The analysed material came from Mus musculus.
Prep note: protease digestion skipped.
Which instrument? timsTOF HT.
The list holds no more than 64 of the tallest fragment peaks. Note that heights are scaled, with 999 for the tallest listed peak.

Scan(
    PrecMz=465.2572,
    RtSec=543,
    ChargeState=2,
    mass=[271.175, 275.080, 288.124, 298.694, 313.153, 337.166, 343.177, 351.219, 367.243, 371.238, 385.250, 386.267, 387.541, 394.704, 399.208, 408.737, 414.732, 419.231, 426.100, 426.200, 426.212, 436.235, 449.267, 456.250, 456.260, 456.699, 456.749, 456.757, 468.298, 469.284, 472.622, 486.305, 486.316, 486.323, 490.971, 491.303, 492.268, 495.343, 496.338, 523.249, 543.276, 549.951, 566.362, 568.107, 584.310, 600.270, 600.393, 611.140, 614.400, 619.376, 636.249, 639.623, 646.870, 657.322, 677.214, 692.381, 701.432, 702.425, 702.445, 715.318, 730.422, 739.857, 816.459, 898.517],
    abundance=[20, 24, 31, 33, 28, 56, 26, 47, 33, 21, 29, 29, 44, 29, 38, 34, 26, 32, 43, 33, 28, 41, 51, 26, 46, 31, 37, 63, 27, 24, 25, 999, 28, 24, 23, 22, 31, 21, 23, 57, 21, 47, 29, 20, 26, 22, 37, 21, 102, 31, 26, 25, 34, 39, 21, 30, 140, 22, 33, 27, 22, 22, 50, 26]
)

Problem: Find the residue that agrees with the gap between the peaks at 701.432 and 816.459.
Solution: Delta = 115.027; match: aspartate (D) (residue mass 115.027).

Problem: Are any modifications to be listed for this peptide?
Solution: Yes. Reportable: acetylation on the N-terminus.

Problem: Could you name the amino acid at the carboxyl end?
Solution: Threonine (T)

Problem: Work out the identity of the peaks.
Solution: 351.219 y6++, 367.243 int. PLR, 371.238 y3-H2O+, 408.737 y7++, 426.200 b4-H2O+, 456.250 prec-H2O++, 468.298 y4-H2O+, 486.305 y4+, 495.343 int. KPLR, 523.249 b5-H2O+, 614.400 y5+, 701.432 y6+, 816.459 y7+

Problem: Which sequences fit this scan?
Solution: [Acetyl]-ADSKPLRT (confidence 99%)

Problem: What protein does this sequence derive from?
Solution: Cysteine sulfinic acid decarboxylase (Csad, Q9DBE0), residues 2 to 9.